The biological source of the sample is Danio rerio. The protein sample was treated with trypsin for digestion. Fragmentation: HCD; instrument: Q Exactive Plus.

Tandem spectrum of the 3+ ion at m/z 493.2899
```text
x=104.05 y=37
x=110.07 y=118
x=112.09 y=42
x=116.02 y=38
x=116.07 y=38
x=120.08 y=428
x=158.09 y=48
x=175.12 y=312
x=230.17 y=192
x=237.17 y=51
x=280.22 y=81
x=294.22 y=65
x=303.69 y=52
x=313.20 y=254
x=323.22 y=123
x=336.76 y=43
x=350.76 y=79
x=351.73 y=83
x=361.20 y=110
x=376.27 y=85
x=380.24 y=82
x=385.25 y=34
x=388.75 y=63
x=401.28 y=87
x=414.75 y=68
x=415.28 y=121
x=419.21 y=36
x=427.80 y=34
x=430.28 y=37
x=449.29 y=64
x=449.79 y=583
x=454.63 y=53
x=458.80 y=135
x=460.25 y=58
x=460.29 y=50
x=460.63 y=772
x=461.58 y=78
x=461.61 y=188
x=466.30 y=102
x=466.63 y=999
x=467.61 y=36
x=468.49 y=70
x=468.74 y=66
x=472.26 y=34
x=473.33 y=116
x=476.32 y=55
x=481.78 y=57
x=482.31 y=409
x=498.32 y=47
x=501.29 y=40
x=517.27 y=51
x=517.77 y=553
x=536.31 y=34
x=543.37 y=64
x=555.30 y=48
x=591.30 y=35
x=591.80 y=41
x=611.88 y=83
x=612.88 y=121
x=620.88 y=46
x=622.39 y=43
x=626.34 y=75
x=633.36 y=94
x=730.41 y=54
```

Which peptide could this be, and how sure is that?
[TMT6plex]-K[TMT6plex]LES[Phospho]PPLR
Posterior probability: 99%

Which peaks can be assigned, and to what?
  112.09 immonium R-NH3
  158.09 y1-NH3
  175.12 y1
  230.17 cleaved tag
  294.22 b1^2
  350.76 b2^2
  385.25 y3
  415.28 b3^2
  449.79 b4-H3PO4^2
  460.63 precursor-H3PO4^3
  482.31 y4
  498.32 b5-H3PO4^2